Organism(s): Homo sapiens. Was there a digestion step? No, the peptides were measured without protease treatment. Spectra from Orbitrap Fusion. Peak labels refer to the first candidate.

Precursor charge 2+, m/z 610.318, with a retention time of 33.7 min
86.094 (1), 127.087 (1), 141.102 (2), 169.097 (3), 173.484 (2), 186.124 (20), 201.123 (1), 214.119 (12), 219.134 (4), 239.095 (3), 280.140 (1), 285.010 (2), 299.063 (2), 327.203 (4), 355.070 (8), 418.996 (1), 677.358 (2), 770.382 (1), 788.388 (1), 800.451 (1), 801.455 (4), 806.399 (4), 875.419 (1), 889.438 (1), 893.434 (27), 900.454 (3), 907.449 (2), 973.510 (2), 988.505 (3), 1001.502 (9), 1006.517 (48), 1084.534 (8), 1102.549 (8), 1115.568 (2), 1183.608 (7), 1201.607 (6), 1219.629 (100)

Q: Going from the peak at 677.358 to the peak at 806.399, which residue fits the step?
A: With a residue mass of 129.043, glutamate (E) matches the gap of 129.041.

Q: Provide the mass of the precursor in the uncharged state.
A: 1218.621 Da, i.e. (m/z − 1.00728) × 2.

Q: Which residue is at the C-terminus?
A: Valine, symbol V.

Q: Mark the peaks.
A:
- 86.094: immonium L/I
- 186.124: a2+
- 201.123: y2-H2O+
- 214.119: b2+
- 219.134: y2+
- 327.203: b3+
- 677.358: y6+
- 788.388: y7-H2O+
- 806.399: y7+
- 875.419: y8-H2O+
- 893.434: y8+
- 900.454: b8+
- 973.510: a9+
- 988.505: y9-H2O+
- 1001.502: b9+
- 1006.517: y9+
- 1084.534: b10-H2O+
- 1102.549: b10+
- 1219.629: p+

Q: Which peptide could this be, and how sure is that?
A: NVISERNSTTV [high, 99%]

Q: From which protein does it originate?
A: C3a anaphylatoxin chemotactic receptor (C3AR1, Q16581), residues 472 to 482.

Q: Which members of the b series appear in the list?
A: b2, b3, b8, b9 and b10.

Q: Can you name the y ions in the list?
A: y2, y6, y7, y8 and y9.